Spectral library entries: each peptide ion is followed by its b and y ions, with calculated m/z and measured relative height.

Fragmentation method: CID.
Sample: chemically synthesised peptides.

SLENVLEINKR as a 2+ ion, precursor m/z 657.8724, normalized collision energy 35
201.123: 4 [b2]
303.214: 3 [y2]
330.166: 4 [b3]
386.737: 2 [y6 2+]
417.257: 16 [y3]
436.272: 2 [y7 2+]
444.209: 7 [b4]
493.293: 27 [y8 2+]
530.341: 29 [y4]
543.277: 18 [b5]
557.814: 47 [y9 2+]
614.356: 6 [y10 2+]
772.468: 100 [y6]
785.404: 5 [b7]
871.536: 20 [y7]
898.488: 3 [b8]
985.579: 21 [y8]
1114.621: 12 [y9]

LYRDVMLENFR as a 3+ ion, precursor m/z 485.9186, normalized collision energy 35
175.119: 4 [y1]
217.132: 3 [b3 2+]
218.619: 1 [y3 2+]
274.645: 5 [b4 2+]
277.155: 2 [b2]
283.140: 8 [y4 2+]
322.187: 8 [y2]
324.179: 5 [b5 2+]
339.682: 38 [y5 2+]
389.699: 32 [b6 2+]
405.202: 17 [y6 2+]
433.256: 8 [b3]
436.230: 49 [y3]
446.241: 43 [b7 2+]
454.737: 6 [y7 2+]
510.763: 19 [b8 2+]
512.250: 4 [y8 2+]
548.283: 9 [b4]
565.273: 100 [y4]
567.784: 8 [b9 2+]
590.301: 13 [y9 2+]
641.318: 2 [b10 2+]
647.351: 21 [b5]
671.832: 10 [y10 2+]
678.357: 69 [y5]
778.392: 50 [b6]
809.397: 6 [y6]
891.476: 7 [b7]
908.466: 3 [y7]

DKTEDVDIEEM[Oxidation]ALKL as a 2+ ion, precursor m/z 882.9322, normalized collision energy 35
260.197: 10 [y2]
345.177: 8 [b3]
373.281: 6 [y3]
444.318: 10 [y4]
458.717: 6 [b8 2+]
474.219: 15 [b4]
589.246: 44 [b5]
591.353: 19 [y5]
661.277: 6 [b11 2+]
688.315: 54 [b6]
696.795: 8 [b12 2+]
710.847: 4 [y12 2+]
720.396: 35 [y6]
753.337: 10 [b13 2+]
761.371: 4 [y13 2+]
803.342: 58 [b7]
817.385: 27 [b14 2+]
825.419: 96 [y14 2+]
849.439: 62 [y7]
916.426: 42 [b8]
962.523: 69 [y8]
1045.468: 29 [b9]
1077.550: 100 [y9]
1174.511: 17 [b10]
1176.618: 77 [y10]
1291.645: 46 [y11]
1321.546: 12 [b11]
1392.583: 21 [b12]
1420.688: 29 [y12]
1505.668: 85 [b13]
1521.735: 48 [y13]

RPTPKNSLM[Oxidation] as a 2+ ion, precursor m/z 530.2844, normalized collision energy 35
166.053: 50 [y1]
254.161: 80 [b2]
279.137: 30 [y2]
347.703: 20 [b6 2+]
355.209: 80 [b3]
366.169: 15 [y3]
391.219: 15 [b7 2+]
447.761: 90 [b8 2+]
480.212: 25 [y4]
580.357: 75 [b5]
694.399: 45 [b6]
705.360: 35 [y6]
781.432: 25 [b7]
806.408: 10 [y7]
894.516: 100 [b8]
903.460: 25 [y8]

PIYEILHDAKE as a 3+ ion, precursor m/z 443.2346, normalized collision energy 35
148.060: 4 [y1]
211.144: 12 [b2]
276.155: 2 [y2]
300.143: 12 [y5 2+]
347.193: 9 [y3]
356.685: 2 [y6 2+]
374.207: 3 [b3]
413.227: 9 [y7 2+]
433.742: 9 [b7 2+]
462.219: 8 [y4]
477.748: 2 [y8 2+]
491.256: 15 [b8 2+]
503.250: 6 [b4]
526.774: 2 [b9 2+]
559.280: 100 [y9 2+]
590.822: 6 [b10 2+]
599.278: 19 [y5]
616.334: 45 [b5]
712.362: 5 [y6]
729.418: 3 [b6]
825.446: 5 [y7]
954.489: 1 [y8]
1052.541: 3 [b9]

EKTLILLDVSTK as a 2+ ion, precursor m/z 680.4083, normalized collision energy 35
258.145: 9 [b2]
335.193: 9 [y3]
359.193: 3 [b3]
434.261: 30 [y4]
472.277: 6 [b4]
549.288: 36 [y5]
585.361: 15 [b5]
615.887: 15 [y11 2+]
662.372: 73 [y6]
698.445: 6 [b6]
775.456: 100 [y7]
811.529: 9 [b7]
888.540: 48 [y8]
926.556: 24 [b8]
1001.624: 27 [y9]
1025.624: 6 [b9]
1102.672: 61 [y10]

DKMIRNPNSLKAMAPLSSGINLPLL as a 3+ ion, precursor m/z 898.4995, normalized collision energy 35
342.239: 8 [y3]
455.323: 1 [y4]
684.874: 1 [b12 2+]
750.395: 5 [b13 2+]
758.398: 1 [b6]
785.913: 14 [b14 2+]
819.487: 2 [y16 2+]
826.503: 1 [y8]
834.440: 1 [b15 2+]
855.451: 4 [b7]
934.498: 3 [b17 2+]
978.014: 2 [b18 2+]
1006.524: 3 [b19 2+]
1063.066: 9 [b20 2+]
1120.088: 10 [b21 2+]
1123.672: 4 [y11]
1176.630: 100 [b22 2+]
1194.709: 1 [y12]
1225.685: 2 [y23 2+]

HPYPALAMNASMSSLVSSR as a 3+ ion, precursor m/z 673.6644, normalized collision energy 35
235.119: 18 [b2]
262.151: 9 [y2]
349.183: 27 [y3]
433.724: 7 [y8 2+]
441.221: 2 [b8 2+]
448.251: 25 [y4]
498.242: 5 [b9 2+]
533.761: 25 [b10 2+]
561.336: 9 [y5]
577.277: 11 [b11 2+]
635.300: 2 [y12 2+]
642.797: 11 [b12 2+]
648.367: 25 [y6]
686.313: 9 [b13 2+]
729.829: 9 [b14 2+]
735.400: 20 [y7]
750.393: 5 [b7]
786.371: 27 [b15 2+]
835.905: 75 [b16 2+]
866.440: 7 [y8]
879.421: 100 [b17 2+]
881.434: 4 [b8]
922.937: 5 [b18 2+]
953.472: 12 [y9]

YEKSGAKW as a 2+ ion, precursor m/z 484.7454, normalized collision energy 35
205.097: 37 [y1]
283.134: 2 [b5 2+]
293.113: 39 [b2]
333.192: 10 [y2]
338.692: 24 [y6 2+]
382.701: 31 [b7 2+]
403.214: 10 [y7 2+]
404.229: 5 [y3]
421.208: 10 [b3]
461.251: 24 [y4]
508.240: 10 [b4]
548.283: 53 [y5]
565.262: 3 [b5]
636.299: 31 [b6]
676.378: 95 [y6]
764.394: 100 [b7]
805.420: 10 [y7]

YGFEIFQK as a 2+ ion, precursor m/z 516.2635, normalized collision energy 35
147.113: 3 [y1]
221.092: 44 [b2]
275.171: 9 [y2]
332.687: 4 [y5 2+]
368.160: 22 [b3]
406.221: 37 [y6 2+]
422.240: 68 [y3]
434.732: 6 [y7 2+]
497.203: 32 [b4]
535.324: 67 [y4]
610.287: 24 [b5]
664.366: 95 [y5]
757.356: 10 [b6]
811.435: 100 [y6]
868.456: 69 [y7]
885.414: 24 [b7]

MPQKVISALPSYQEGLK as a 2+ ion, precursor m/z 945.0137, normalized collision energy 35
317.218: 2 [y3]
357.159: 3 [b3]
446.261: 3 [y4]
485.254: 9 [b4]
574.320: 4 [y5]
584.323: 14 [b5]
653.356: 2 [y12 2+]
697.407: 28 [b6]
702.890: 2 [y13 2+]
722.387: 4 [b13 2+]
737.383: 4 [y6]
766.938: 5 [y14 2+]
784.439: 12 [b7]
786.908: 3 [b14 2+]
815.419: 3 [b15 2+]
824.415: 4 [y7]
830.967: 3 [y15 2+]
855.476: 30 [b8]
871.961: 4 [b16 2+]
879.493: 10 [y16 2+]
921.468: 100 [y8]
968.560: 52 [b9]
1034.552: 30 [y9]
1105.589: 18 [y10]
1152.645: 2 [b11]
1192.621: 36 [y11]
1305.705: 32 [y12]
1315.708: 2 [b12]
1404.773: 12 [y13]
1532.868: 2 [y14]
1572.809: 1 [b14]

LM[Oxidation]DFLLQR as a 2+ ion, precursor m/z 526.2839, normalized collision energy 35
175.119: 5 [y1]
261.127: 15 [b2]
303.178: 15 [y2]
376.154: 12 [b3]
416.262: 27 [y3]
469.742: 17 [y7 2+]
636.306: 11 [b5]
676.414: 19 [y5]
749.390: 8 [b6]
791.441: 100 [y6]
877.449: 5 [b7]
938.476: 5 [y7]